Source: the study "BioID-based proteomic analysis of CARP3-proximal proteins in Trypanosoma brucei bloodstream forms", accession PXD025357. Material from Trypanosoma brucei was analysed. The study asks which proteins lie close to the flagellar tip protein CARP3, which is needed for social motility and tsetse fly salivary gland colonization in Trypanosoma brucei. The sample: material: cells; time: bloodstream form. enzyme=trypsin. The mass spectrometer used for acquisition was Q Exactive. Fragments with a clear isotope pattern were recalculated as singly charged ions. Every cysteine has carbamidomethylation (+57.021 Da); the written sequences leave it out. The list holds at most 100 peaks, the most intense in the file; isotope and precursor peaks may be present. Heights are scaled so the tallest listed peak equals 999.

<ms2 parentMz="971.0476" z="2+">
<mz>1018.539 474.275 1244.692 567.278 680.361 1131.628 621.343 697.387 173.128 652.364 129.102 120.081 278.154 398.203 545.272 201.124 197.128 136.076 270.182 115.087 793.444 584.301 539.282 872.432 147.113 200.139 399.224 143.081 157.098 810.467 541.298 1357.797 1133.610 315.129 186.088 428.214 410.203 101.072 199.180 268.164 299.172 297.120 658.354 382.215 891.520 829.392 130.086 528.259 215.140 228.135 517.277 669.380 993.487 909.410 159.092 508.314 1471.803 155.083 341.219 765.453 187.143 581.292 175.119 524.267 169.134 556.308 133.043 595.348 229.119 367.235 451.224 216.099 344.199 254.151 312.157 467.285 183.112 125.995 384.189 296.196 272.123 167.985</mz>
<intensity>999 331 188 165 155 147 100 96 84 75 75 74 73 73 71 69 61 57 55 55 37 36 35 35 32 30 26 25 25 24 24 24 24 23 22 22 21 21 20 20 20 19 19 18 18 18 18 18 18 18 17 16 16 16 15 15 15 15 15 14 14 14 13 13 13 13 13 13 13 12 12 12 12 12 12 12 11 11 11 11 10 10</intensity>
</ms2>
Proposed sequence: LGVEANLLIPTAQFPVMK (confidence 99%)
Modifications: none | Error: +0.1 ppm | Share of listed intensity explained: 77% | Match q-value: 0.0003 | Organism: Trypanosoma brucei
Assignments:
101.072  imm Q
120.081  imm F
129.102  y1-H2O
130.086  y1-NH3
147.113  y1
157.098  int. GV
169.134  int. PV-CO
186.088  int. AN
197.128  int. PV
200.139  int. NL-CO
201.124  int. VE-CO
228.135  int. NL
229.119  int. VE
270.182  b3
278.154  y2
297.120  int. EAN-H2O
299.172  int. ANL
315.129  int. EAN
341.219  int. NLL
344.199  int. FPV
398.203  int. PTAQ
399.224  b4
428.214  int. EANL
474.275  y4
545.272  int. PTAQF
556.308  a6
567.278  b6-NH3
584.301  b6
621.343  y5
680.361  b7-NH3
697.387  b7
793.444  b8-NH3
810.467  b8
1018.539  y9
1131.628  y10
1244.692  y11
1357.797  y12